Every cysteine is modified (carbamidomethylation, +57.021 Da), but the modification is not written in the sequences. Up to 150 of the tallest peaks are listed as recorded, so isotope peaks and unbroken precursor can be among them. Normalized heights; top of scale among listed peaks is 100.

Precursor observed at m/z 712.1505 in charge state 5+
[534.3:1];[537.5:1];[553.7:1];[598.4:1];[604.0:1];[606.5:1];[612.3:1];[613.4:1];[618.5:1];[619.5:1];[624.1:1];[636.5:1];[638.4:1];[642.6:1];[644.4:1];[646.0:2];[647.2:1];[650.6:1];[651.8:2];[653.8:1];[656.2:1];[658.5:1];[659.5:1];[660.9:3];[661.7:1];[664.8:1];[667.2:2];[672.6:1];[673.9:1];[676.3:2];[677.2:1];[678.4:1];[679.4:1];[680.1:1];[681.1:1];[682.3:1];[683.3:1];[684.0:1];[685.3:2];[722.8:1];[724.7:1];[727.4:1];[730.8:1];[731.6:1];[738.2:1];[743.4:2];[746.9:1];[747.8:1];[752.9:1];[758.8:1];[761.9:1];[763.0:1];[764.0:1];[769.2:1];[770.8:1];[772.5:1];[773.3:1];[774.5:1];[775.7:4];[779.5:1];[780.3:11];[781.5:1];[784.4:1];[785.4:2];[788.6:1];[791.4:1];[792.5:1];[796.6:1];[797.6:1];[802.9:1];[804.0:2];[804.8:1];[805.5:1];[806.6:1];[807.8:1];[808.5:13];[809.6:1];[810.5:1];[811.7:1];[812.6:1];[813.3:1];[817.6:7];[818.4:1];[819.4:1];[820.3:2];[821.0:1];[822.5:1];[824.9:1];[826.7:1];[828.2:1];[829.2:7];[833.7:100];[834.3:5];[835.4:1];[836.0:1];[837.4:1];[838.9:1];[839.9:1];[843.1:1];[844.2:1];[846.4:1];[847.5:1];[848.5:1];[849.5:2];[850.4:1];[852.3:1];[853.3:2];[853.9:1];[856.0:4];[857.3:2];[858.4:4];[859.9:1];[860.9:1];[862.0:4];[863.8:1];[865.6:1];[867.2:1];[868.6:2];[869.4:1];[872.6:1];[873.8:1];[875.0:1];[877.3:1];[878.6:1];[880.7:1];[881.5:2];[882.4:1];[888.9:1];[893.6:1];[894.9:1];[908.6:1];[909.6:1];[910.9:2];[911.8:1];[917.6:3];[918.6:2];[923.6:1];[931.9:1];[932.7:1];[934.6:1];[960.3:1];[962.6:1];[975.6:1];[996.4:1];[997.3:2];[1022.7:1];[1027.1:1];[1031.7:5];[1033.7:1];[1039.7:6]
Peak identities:
646.0: y10++
1031.7: y17++
780.3: b20+++
808.5: y13-H2O++
Candidates:
1) LITLEEEM[Oxidation]TKYKPESDELTAEKITEFCHR [probable, 90%]
Mods: oxidation on M8; Precursor error: +1.4 ppm; Matched intensity: 10%; Backbone bonds with an ion: 3 of 28; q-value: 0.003; Source protein: Protein disulfide-isomerase (P4HB, P05307); Residues: 319-347; Protein's organism: Bos taurus

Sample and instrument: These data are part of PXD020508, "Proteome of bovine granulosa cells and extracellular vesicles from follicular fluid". Taxonomy: Bos taurus. The sample: material: granulosa cells; setting: small antral follicles 3-6 mm; extract: SDS-PAGE 10 bands, in-gel trypsin digest. Protein cleavage by trypsin. The instrument in this experiment was LTQ Orbitrap Velos. Expect fragment mass errors of up to 0.5 m/z.